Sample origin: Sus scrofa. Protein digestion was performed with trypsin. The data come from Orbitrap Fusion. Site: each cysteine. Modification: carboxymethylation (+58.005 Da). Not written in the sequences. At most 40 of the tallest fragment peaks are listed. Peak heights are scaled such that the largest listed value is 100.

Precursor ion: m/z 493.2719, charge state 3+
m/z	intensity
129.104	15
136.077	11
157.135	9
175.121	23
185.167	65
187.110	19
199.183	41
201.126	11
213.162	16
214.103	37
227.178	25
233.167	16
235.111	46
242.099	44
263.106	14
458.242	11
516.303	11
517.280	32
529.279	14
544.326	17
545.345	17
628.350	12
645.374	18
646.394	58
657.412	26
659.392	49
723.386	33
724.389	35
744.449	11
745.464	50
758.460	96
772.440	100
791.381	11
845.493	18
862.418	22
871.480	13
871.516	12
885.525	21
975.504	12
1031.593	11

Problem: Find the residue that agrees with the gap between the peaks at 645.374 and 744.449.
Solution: Peak-to-peak difference 99.075; matches valine (V), residue mass 99.068.

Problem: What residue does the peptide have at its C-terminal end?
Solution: R = arginine.

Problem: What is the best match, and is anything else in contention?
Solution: DFAISVTVKPSSAR
Estimated probability: 99%
Also possible: none close

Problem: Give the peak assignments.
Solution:
175.121 y1
235.111 a2
263.106 b2
516.303 y10^2+
517.280 y5
628.350 y6-NH3
645.374 y6
744.449 y7
845.493 y8
1031.593 y10